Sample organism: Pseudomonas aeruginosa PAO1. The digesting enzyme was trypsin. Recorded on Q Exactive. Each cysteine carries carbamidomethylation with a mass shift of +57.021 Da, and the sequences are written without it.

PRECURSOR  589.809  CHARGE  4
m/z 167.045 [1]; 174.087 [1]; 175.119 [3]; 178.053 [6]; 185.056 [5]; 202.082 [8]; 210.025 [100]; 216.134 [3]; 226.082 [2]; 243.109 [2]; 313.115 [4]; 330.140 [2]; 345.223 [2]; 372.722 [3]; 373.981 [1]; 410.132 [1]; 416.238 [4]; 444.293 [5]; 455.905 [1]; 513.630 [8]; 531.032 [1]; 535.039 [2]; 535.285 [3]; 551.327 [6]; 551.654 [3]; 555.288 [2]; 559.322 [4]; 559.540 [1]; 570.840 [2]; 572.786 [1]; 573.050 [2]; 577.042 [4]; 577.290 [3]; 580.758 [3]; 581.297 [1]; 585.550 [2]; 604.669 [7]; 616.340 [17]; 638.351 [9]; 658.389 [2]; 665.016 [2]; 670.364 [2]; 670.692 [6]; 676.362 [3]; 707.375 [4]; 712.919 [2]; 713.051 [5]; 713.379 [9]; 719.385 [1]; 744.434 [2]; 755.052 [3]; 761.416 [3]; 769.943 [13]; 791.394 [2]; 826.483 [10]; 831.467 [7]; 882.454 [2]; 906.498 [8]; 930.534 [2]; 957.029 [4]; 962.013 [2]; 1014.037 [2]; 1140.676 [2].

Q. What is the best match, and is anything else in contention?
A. SNQNTCINQRPLVSKGDVVAR (99%)

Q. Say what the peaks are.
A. y1+ (175.119); y3+ (345.223); y4+ (444.293); y5+ (559.322); y6+ (616.340); y7+ (744.434); y7++ (372.722); y8+ (831.467); y8++ (416.238); y9+ (930.534); y11+ (1140.676); y11++ (570.840); y13++ (712.919); y14++ (769.943); y14+++ (513.630); y15++ (826.483); y15+++ (551.327); y16++ (906.498); y16+++ (604.669); y17++ (957.029); y17+++ (638.351); y18++ (1014.037); y18+++ (676.362); b2+ (202.082); b3+ (330.140); b2-NH3+ (185.056); b3-NH3+ (313.115); a2+ (174.087); prec-NH3++++ (585.550); int(SK) (216.134); int(NQ) (243.109)

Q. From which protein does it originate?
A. DNA-directed RNA polymerase subunit beta (rpoB, Q51561), residues 764 to 784.

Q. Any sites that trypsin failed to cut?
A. Total missed: 1 (after K15).

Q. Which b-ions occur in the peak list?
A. b2 and b3.

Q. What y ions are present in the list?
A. y1, y3, y4, y5, y6, y7, y8, y9, y11, y13, y14, y15, y16, y17 and y18.